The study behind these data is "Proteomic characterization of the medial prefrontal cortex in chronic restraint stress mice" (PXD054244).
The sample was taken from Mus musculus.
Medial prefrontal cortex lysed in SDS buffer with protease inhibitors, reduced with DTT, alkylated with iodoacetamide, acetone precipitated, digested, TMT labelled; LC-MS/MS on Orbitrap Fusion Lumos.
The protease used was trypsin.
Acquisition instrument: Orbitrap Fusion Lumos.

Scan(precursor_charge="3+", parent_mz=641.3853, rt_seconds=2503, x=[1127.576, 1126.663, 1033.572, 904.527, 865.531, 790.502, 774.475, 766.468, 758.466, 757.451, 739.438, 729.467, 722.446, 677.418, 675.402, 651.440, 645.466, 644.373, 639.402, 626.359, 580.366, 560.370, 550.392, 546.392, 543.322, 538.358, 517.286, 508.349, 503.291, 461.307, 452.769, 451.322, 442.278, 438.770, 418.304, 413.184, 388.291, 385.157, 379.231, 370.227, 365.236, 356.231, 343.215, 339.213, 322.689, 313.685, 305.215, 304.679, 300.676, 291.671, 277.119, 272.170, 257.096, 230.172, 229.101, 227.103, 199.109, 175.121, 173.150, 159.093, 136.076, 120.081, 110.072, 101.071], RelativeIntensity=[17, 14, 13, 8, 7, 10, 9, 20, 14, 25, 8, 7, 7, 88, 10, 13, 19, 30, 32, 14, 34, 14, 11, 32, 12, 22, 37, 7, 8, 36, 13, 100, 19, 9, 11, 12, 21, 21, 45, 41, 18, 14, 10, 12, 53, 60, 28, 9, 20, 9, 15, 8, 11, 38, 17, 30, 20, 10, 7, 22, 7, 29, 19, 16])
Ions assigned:
y1 451.322
y3 677.418
b3-H2O^2 313.685
b3^2 322.689
b4^2 379.231
b4-H2O^2 370.227
b6^2 517.286
y2 580.366
b3 644.373
int. PE 227.103
immonium F 120.081
cleaved tag 305.215
b4 757.451
int. PE-CO 199.109
immonium H 110.072
b1 442.278
int. FE 277.119
b3-H2O 626.359
b5^2 452.769
b6 1033.572
b2 543.322
y3^2 339.213
y4 790.502
b4-H2O 739.438
b5 904.527
Candidates, best first:
* [+304.2071]-HTTIFEVLPEK[+304.2071], probability 99%
PTMs: a TMTpro tag on the N-terminus and a TMTpro tag on K11 | Theoretical neutral mass: 1921.1170 Da | Explained intensity: 56% | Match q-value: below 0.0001 | Neutral mass: 1921.134 Da